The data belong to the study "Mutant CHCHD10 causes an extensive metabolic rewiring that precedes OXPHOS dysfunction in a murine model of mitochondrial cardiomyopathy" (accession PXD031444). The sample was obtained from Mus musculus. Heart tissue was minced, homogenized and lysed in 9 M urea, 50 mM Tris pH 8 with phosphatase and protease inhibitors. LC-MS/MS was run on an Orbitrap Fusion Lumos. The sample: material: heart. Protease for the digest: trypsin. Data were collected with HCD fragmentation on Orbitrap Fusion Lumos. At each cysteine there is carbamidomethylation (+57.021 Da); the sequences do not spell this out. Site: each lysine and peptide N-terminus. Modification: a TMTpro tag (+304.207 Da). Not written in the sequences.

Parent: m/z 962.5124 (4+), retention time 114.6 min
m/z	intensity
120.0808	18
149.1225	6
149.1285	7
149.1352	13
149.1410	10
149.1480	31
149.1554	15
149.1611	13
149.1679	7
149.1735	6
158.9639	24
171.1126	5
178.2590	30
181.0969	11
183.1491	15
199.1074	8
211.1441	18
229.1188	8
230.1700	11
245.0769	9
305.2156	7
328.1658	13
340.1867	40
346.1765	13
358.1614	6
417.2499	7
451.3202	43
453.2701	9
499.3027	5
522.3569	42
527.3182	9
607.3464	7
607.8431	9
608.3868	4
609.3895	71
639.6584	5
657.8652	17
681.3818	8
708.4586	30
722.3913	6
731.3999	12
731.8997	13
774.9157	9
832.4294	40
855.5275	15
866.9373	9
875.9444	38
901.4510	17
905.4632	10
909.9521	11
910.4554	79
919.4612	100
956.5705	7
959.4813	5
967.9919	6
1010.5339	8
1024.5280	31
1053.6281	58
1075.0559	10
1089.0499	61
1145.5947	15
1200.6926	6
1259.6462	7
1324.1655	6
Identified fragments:
| m/z | ion |
|---|---|
| 451.3202 | y1 +K |
| 522.3569 | y2 +A |
| 609.3895 | y3 +S |
| 708.4586 | y4 +V |
| 855.5275 | y5 +F |
| 956.5705 | y6 +T |
| 1053.6281 | y7 +P |
| 527.3182 | y7²⁺ |
| 1200.6926 | y8 +F |
| 499.3027 | b3²⁺ +MKE |
| 607.3464 | b5²⁺ +SE |
| 657.8652 | b6²⁺ +T |
| 731.3999 | b7²⁺ +F |
| 774.9157 | b8²⁺ +S |
| 832.4294 | b9²⁺ +D |
| 875.9444 | b10²⁺ +S |
| 919.4612 | b11²⁺ +S |
| 967.9919 | b12²⁺ +P |
| 1024.5280 | b13²⁺ +I |
| 1089.0499 | b14²⁺ +E |
| 1145.5947 | b15²⁺ +I |
| 1259.6462 | b17²⁺ +ID |
| 1324.1655 | b18²⁺ +E |
| 722.3913 | b7-H2O²⁺ |
| 866.9373 | b10-H2O²⁺ |
| 910.4554 | b11-H2O²⁺ |
| 959.4813 | b12-NH3²⁺ |
| 171.1126 | int PT-CO |
| 181.0969 | int PT-H2O |
| 183.1491 | int PI-CO |
| 199.1074 | int PT |
| 211.1441 | int PI |
| 229.1188 | int ID |
| 245.0769 | int DE |
| 328.1658 | int FPT-H2O |
| 340.1867 | int PIE |
| 346.1765 | int FPT |
| 358.1614 | int IDE |
| 453.2701 | int PIEI |
| 681.3818 | int PIEIID |
| 120.0808 | F immonium |
| 305.2156 | intact tag |
| 607.8431 | b5²⁺ 13C |
| 731.8997 | b7²⁺ 13C |
Peptide call: MKESETFSDSSPIEIIDEFPTFVSAK (0.99)
Chemical formula: C155[13C]21H275N31[15N]6O55S
Share of listed intensity explained: 79%
From protein: Reticulon-4 (Rtn4, Q99P72)
Position in protein: 829-854
Neutral mass: 3846.020 Da
Stretches of unproven order: M1-E3, S4-E5, I16-D17